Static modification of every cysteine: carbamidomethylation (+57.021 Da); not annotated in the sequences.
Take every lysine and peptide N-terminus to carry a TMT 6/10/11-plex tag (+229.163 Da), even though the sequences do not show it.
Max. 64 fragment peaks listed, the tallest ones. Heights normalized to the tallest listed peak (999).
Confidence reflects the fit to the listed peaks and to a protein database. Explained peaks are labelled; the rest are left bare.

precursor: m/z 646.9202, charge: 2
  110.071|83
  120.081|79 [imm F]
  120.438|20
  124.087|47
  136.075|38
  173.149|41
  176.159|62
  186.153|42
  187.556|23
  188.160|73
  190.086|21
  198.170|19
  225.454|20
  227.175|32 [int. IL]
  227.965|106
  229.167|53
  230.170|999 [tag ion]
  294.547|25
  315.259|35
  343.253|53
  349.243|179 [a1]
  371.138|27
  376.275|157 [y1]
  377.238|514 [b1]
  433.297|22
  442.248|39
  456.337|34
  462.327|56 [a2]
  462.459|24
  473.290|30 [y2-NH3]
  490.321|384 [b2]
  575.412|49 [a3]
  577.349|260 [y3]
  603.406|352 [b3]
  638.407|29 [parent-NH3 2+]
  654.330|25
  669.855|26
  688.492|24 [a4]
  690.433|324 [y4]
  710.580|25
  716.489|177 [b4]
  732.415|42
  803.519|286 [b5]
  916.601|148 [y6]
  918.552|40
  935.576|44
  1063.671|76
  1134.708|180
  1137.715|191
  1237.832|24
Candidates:
#1 FILLSNK | confident
Modifications: only the fixed ones
Calculated monoisotopic mass: 1291.8270 Da
Precursor error: -0.9 ppm
Explained intensity: 72%
Bond coverage: 6 of 6
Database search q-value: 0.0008
Neutral mass: 1291.826 Da

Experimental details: Organism: Drosophila melanogaster. Sample details: material: embryos; time: 18-24 h after egg laying; extract: anti-HA immunoprecipitation; mixed conditions: BRWD3-HA IP and Oregon-R control IP, 3 replicates each. The digesting enzyme was trypsin. Tandem mass spectra were obtained on Orbitrap Fusion by means of HCD fragmentation.